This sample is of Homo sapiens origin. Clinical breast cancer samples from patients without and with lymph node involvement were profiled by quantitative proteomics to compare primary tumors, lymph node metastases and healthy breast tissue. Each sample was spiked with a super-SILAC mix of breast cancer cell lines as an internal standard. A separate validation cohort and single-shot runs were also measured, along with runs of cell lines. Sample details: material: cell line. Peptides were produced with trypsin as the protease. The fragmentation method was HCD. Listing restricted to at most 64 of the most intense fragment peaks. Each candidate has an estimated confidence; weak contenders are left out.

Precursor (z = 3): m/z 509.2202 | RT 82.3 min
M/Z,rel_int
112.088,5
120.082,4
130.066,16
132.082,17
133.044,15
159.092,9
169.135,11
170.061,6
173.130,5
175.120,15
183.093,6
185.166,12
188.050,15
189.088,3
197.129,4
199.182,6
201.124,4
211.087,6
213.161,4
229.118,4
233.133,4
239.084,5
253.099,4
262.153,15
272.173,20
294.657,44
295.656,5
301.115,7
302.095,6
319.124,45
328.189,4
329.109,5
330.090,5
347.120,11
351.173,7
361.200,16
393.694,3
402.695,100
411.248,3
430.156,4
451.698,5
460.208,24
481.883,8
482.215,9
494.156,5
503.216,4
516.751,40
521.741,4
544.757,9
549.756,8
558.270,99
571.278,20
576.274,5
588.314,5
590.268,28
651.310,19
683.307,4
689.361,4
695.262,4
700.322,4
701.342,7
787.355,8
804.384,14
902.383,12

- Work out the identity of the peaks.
  y1 +R 175.120; y2 +P 272.173; y4^2 +C[Carbamidomethyl]R 294.657; y6 +SE 804.384; y6^2 402.695; y7^2 +D 460.208; y8^2 +I 516.751; y9^2 +M[Oxidation] 590.268; y10^2 +W 683.307; b2 +C[Carbamidomethyl]W 347.120; b3 +M[Oxidation] 494.156; y3-NH3 411.248; y4-NH3 571.278; y5-NH3 700.322; y6-NH3 787.355; y6-H2O^2 393.694; y7-NH3 902.383; y7-NH3^2 451.698; y9-CH4SO^2 558.270; y10-CH4SO^2 651.310; b2-H2O 329.109; b3-CH4SO 430.156; a1 133.044; a2 319.124; precursor-H2O^3 503.216; internal ID-CO 201.124; internal ID 229.118; imm(R-NH3) 112.088; imm(W) 159.092

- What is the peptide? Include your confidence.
  C[Carbamidomethyl]WM[Oxidation]IDSEC[Carbamidomethyl]RPR, secure

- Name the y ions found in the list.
  y1, y2, y4, y6, y7, y8, y9 and y10.

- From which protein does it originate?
  Receptor tyrosine-protein kinase erbB-2 (ERBB2, P04626), residues 958 to 968.

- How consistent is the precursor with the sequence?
  That is an error of +7.6 ppm, since the calculated m/z is 509.2163.